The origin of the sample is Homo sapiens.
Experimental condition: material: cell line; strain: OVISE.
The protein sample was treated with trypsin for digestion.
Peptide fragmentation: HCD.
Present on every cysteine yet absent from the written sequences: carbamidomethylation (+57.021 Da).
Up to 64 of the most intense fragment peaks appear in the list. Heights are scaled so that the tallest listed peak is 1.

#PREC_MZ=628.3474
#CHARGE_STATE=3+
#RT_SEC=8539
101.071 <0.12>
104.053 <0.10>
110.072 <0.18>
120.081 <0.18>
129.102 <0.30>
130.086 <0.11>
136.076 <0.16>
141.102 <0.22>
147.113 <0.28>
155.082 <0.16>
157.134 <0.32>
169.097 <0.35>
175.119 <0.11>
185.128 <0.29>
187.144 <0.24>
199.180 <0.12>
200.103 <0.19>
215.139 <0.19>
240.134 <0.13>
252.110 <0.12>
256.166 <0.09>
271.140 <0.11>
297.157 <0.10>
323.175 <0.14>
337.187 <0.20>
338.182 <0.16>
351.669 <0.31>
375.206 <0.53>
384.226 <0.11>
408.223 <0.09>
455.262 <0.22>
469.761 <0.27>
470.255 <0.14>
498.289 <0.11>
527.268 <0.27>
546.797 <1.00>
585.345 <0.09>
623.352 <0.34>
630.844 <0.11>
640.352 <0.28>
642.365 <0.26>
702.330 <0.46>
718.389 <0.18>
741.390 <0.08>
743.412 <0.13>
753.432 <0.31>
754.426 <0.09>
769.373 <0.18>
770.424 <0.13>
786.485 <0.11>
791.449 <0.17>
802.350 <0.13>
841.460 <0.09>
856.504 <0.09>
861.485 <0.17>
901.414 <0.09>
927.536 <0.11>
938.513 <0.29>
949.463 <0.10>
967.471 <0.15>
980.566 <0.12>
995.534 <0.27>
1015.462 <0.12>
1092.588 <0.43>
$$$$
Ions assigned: y1+ +K (147.113) | y3+ +PM (375.206) | y5+ +PL (585.345) | y6+ +G (642.365) | y7+ +Q (770.424) | y8+ +A (841.460) | y9+ +P (938.513) | y9++ (469.761) | y10+ +G (995.534) | y11+ +P (1092.588) | y11++ (546.797) | y13++ +PA (630.844) | b2+ +AL (185.128) | b3+ +A (256.166) | b4+ +Q (384.226) | b5+ +A (455.262) | b7+ +PA (623.352) | b9+ +PA (791.449) | y1-H2O+ (129.102) | y1-NH3+ (130.086) | a2+ (157.134) | AP-CO internal (141.102) | PG internal (155.082) | AP internal (169.097) | AQ internal (200.103) | APA internal (240.134) | AQA internal (271.140) | QAP internal (297.157) | APAP internal (337.187) | immonium Q (101.071) | immonium M (104.053)
Possible peptides:
1. ALAQAPAPAPGPAQGPLPMK - 0.99
Modifications: none
Protein match: Specifically androgen-regulated gene protein (SARG, Q9BW04)
Order not fixed by the main ion series: A1-L2, P6-A7, P8-A9, P16-L17, P18-M19